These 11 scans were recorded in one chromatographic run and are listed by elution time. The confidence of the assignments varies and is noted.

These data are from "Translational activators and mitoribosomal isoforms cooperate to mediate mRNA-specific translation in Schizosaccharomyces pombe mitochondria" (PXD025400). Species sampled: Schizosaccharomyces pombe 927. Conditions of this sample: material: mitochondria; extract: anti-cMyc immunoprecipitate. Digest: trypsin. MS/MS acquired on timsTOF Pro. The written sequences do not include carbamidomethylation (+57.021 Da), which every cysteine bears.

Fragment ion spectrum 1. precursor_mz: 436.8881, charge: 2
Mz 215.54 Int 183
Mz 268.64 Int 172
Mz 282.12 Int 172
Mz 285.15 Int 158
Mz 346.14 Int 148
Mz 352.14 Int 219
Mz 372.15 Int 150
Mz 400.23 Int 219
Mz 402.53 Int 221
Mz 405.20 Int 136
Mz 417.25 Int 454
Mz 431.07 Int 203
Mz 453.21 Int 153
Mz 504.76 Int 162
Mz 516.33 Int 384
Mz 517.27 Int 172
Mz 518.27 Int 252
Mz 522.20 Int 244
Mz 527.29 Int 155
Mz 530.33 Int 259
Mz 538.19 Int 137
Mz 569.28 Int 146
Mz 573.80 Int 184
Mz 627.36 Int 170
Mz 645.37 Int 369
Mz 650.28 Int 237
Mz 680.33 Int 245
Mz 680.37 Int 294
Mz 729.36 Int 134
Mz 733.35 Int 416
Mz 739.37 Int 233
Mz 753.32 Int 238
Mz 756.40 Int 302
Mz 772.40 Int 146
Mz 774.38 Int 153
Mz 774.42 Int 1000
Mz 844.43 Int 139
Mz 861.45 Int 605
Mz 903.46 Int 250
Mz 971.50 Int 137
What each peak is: none made
ID: no reliable match

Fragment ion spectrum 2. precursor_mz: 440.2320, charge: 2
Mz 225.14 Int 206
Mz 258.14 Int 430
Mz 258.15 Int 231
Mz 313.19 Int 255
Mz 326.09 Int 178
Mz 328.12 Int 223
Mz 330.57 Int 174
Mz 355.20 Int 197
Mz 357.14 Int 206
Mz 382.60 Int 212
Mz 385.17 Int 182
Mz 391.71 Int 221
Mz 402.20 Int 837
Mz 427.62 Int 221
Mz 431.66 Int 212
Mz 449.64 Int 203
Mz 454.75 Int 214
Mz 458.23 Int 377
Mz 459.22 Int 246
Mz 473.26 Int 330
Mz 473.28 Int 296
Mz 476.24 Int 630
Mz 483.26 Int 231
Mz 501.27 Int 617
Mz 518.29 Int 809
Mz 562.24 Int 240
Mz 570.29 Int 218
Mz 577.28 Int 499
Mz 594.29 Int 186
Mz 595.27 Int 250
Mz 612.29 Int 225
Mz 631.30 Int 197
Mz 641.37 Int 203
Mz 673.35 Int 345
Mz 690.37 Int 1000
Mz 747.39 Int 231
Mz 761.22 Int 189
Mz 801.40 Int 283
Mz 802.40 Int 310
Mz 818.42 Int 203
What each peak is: y5 612.29 | b4 355.20 | y5-H2O 594.29 | y5-NH3 595.27
ID: GIPSTYNK
ID confidence: 45%
Lower-ranked matches: another sequence or form 55%

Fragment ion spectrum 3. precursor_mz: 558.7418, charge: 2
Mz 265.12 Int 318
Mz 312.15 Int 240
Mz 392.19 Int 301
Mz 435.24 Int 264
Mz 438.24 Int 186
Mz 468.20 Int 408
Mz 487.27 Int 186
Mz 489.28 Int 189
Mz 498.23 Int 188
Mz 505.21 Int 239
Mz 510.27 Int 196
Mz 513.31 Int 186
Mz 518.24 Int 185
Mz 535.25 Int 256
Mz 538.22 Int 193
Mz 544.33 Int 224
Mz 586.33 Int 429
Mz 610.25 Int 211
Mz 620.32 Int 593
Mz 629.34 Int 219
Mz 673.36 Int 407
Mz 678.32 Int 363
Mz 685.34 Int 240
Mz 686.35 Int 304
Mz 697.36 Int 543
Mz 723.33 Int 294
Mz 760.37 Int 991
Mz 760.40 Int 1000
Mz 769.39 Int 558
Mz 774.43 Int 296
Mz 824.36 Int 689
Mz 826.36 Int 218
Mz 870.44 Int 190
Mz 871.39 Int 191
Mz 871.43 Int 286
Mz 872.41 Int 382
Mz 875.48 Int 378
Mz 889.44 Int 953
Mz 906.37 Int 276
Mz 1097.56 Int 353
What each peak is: y3 392.19 | y5 620.32 | y7 824.36 | y7-CH4SO 760.37 | y8-H2O^2 468.20 | a2 265.12
ID: YEGM(ox)VENMK
ID confidence: 45%
Lower-ranked matches: another sequence or form 55%

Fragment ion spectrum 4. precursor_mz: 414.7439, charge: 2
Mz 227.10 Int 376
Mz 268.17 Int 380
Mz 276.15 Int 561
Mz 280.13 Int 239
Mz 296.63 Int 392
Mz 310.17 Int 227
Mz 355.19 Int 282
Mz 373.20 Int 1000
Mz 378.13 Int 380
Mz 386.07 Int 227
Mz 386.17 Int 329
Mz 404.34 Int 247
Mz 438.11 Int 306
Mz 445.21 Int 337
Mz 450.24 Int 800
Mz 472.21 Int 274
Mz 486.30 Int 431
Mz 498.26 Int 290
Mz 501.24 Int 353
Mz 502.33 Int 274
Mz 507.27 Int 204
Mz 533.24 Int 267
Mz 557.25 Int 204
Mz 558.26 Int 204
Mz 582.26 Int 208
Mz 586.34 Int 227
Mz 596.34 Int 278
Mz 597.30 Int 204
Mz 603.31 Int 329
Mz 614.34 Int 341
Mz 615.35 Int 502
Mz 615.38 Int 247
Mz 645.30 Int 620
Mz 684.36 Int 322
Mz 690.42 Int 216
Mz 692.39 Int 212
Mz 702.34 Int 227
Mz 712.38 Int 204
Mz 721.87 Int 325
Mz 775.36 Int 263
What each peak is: y2 276.15 | y3 373.20 | y5 614.34 | y3-H2O 355.19 | y5-H2O 596.34
ID: TIQLPEK
ID confidence: 40%
Lower-ranked matches: another sequence or form 60%

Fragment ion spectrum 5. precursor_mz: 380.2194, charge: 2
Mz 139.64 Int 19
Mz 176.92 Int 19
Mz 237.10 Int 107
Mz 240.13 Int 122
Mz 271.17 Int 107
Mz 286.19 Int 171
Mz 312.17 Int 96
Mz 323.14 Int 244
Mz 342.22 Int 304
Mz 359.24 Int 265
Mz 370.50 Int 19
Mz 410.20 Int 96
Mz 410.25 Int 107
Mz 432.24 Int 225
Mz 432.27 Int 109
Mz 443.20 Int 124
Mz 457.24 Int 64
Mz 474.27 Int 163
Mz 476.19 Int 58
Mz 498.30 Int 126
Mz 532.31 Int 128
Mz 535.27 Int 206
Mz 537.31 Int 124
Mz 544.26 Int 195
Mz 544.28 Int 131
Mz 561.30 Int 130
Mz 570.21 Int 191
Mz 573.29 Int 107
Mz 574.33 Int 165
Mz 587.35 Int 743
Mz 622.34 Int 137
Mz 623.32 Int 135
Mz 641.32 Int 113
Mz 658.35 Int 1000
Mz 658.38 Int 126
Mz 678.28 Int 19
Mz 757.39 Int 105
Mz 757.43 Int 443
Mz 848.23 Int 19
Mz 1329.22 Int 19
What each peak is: y3 359.24 | y4 474.27 | y5 587.35 | y6 658.38 | y2-NH3 271.17 | y3-NH3 342.22 | y4-NH3 457.24
ID: TAIDALR
ID confidence: 90%
Lower-ranked matches: n/a
Molecular formula: C32H58N10O11; Cleavages seen: 4 of 6; From protein: Probable T-complex protein 1 subunit beta (cct2, Q10147)

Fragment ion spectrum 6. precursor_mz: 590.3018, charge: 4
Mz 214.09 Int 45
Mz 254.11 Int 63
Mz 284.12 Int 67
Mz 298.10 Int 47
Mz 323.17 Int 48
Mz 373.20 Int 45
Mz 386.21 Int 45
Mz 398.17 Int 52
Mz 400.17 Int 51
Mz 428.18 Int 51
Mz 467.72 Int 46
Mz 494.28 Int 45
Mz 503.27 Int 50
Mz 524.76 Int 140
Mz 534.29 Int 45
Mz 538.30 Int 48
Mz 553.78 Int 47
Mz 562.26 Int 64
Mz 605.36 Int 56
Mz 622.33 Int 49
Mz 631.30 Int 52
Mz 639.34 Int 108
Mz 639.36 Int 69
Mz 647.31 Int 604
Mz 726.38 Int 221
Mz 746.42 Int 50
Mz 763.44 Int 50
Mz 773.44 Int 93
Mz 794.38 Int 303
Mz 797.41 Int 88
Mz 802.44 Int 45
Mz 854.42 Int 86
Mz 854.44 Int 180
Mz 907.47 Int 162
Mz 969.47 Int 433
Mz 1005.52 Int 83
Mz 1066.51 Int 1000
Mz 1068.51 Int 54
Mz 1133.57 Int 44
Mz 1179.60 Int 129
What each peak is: none made
ID: unknown

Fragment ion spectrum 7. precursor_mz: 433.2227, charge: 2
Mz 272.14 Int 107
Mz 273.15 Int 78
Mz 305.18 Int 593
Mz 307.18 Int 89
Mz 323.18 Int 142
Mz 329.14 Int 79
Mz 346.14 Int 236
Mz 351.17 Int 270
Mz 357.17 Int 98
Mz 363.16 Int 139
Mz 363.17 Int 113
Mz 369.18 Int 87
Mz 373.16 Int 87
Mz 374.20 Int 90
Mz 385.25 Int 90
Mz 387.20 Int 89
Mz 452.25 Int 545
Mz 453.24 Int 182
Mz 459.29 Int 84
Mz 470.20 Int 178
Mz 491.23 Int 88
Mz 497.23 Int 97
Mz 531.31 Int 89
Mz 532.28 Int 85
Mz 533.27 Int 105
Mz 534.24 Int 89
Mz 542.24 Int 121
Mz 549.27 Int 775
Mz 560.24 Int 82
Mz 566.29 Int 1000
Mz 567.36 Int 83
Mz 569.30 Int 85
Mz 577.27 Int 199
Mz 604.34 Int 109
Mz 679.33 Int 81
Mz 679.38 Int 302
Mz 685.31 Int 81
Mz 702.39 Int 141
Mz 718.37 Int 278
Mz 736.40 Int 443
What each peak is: y3 305.18 | y4 452.25 | y5 566.29 | y6 679.38 | y7 736.40 | y5-NH3 549.27 | y7-H2O 718.37
ID: EGLNFTGK
ID confidence: 90%
Lower-ranked matches: n/a
Molecular formula: C38H60N10O13; Cleavages seen: 5 of 7; From protein: Dihydroxy-acid dehydratase, mitochondrial (SPAC17G8.06c, Q10318)

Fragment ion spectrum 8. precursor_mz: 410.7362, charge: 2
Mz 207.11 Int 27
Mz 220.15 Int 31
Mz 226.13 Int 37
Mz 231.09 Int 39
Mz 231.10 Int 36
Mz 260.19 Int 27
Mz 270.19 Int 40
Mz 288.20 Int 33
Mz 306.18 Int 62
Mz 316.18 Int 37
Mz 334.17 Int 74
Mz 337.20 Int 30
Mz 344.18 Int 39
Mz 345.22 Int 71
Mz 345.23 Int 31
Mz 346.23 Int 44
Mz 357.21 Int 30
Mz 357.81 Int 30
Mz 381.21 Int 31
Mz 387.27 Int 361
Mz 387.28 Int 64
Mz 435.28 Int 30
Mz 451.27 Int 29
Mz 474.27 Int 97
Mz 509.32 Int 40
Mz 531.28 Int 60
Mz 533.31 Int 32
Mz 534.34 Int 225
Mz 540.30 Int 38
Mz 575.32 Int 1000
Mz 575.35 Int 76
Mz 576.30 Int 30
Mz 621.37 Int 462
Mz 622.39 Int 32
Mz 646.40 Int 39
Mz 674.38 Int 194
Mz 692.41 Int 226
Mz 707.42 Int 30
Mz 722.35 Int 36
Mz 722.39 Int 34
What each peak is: y2 288.20 | y3 387.27 | y5 621.37 | y6 692.41 | y2-H2O 270.19 | int. YAV 334.17
ID: QAYAVIR
ID confidence: 55%
Lower-ranked matches: another sequence or form 45%

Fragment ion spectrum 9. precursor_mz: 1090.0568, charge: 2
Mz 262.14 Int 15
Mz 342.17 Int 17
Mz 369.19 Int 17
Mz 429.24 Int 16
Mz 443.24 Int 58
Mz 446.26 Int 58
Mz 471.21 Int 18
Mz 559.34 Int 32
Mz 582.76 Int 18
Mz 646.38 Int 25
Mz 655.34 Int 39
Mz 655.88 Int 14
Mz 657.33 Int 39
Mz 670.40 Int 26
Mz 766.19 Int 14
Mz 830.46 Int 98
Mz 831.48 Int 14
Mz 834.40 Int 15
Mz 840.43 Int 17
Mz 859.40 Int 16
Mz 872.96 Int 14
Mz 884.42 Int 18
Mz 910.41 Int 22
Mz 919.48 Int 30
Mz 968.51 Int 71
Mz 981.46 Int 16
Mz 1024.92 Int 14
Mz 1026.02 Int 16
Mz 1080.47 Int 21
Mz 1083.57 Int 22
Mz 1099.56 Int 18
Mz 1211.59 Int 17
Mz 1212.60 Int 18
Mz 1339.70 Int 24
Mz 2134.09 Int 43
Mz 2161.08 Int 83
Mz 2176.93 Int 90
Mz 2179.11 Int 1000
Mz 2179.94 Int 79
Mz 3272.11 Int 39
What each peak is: y11 1339.70 | y18^2 1026.02 | b8 840.43 | b9 968.51 | prec 2179.11
ID: KPEAATELQEWSKSHPNVK
ID confidence: 50%
Lower-ranked matches: another sequence or form 50%

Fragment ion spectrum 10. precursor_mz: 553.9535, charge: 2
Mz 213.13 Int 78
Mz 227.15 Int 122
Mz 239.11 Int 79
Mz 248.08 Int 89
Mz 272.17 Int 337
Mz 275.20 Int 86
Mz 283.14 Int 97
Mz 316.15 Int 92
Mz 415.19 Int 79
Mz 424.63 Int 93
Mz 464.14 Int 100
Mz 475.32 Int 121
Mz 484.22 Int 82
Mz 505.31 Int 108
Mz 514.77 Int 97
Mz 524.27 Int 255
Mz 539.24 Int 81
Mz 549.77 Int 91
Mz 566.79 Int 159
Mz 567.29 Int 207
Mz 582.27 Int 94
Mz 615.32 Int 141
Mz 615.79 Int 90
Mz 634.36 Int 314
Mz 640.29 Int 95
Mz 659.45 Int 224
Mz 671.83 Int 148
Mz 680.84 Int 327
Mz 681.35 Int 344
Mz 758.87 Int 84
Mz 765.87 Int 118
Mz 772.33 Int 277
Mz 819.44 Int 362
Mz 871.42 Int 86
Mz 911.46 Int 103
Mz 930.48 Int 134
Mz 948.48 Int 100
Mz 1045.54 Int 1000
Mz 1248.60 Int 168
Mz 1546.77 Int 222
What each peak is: none made
ID: no reliable match

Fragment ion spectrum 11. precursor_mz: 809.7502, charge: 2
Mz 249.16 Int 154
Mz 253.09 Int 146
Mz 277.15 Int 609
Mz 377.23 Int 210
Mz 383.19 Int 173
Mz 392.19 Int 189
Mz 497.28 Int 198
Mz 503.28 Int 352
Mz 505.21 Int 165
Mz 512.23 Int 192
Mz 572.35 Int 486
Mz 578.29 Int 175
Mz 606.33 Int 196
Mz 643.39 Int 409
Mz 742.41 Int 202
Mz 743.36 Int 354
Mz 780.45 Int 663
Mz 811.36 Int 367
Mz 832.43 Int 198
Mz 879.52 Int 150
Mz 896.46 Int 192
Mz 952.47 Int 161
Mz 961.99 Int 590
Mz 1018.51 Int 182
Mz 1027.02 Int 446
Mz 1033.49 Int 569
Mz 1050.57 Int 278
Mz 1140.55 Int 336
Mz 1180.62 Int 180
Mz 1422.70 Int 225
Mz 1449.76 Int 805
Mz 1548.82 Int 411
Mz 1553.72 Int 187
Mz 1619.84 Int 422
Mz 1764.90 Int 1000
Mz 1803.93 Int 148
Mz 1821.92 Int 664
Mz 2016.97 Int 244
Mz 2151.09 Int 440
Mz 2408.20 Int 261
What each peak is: none made
ID: none found